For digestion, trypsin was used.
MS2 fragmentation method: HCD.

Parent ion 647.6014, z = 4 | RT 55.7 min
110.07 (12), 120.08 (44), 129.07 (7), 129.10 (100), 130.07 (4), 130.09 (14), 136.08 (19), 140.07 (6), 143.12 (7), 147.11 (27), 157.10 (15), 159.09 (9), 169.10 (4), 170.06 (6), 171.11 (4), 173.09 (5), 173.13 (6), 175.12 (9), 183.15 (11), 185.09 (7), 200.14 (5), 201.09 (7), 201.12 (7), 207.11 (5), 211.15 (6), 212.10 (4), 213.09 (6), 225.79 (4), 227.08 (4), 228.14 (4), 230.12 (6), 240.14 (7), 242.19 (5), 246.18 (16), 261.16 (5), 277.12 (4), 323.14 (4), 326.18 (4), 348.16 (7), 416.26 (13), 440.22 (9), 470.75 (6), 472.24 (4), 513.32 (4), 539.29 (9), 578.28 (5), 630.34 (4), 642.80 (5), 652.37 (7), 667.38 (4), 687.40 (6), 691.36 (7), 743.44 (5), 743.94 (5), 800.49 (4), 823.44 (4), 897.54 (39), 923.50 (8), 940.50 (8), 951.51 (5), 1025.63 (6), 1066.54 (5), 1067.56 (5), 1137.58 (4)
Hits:
1. QTQKPDM(ox)SGLAEFLKPLNDVIVK (fairly high)
Formula: C115H191N29O36S
Monoisotopic mass: 2586.3727 Da
Measured neutral mass: 2586.376 Da
Explained peaks: 120.08: imm. F; 129.10: y1-H2O; 130.09: y1-NH3; 147.11: y1; 212.10: b2-H2O; 213.09: b2-NH3; 230.12: b2; 246.18: y2; 348.16: internal AEF; 440.22: internal PLND; 513.32: y9^2; 539.29: internal PLNDV; 578.28: b11-H2O^2; 642.80: b12-H2O^2; 652.37: internal PLNDVI; 687.40: y6; 743.44: y13^2; 743.94: y13^2 M+1; 800.49: y7; 897.54: y8; 1025.63: y9